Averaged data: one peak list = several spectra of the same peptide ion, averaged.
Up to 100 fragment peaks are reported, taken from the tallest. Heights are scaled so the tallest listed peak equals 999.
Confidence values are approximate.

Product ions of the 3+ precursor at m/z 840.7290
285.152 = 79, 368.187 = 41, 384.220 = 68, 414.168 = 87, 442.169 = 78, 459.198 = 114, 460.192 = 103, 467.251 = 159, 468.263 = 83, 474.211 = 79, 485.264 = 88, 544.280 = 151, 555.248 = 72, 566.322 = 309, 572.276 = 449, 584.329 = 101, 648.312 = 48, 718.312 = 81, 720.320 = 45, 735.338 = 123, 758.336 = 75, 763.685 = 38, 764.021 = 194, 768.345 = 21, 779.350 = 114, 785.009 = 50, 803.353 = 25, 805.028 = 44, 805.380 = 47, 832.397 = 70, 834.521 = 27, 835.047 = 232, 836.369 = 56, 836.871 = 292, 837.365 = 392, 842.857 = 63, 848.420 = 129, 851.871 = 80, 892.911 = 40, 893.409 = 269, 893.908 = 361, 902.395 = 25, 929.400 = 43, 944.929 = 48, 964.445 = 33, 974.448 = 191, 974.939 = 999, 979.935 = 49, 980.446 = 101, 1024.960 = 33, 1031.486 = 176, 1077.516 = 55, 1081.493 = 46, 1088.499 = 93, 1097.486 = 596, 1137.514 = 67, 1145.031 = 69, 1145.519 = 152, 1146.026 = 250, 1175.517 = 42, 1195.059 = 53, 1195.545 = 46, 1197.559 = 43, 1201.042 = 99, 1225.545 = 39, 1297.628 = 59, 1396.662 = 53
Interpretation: MVNNIYLN[+0.9840]FDAFHGDKDHGGVR (fairly confident, 90%)
Formula: C111H162N32O34S
Calculated monoisotopic mass: 2519.1652 Da
Residues the ladder does not order: F9-D10, A11-F12, H13-R22
What each peak is:
442.169	b4-NH3
459.198	b4
544.280	a5
555.248	b5-NH3
572.276	b5
648.312	y12^2+
718.312	b6-NH3
735.338	b6
764.021	y20^3+
779.350	y14^2+
835.047	prec-NH3^3+
836.871	y15^2+
837.365	y15^2+ M+1
848.420	b7
893.409	y16^2+
893.908	y16^2+ M+1
974.939	y17^2+
1031.486	y18^2+
1077.516	y10
1088.499	y19^2+
1145.519	y20^2+
1146.026	y20^2+ M+1
1195.059	y21^2+
1195.545	y21^2+ M+1
1197.559	a10
1225.545	b10

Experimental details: Material from Zea mays was analysed. Fragmentation | CID.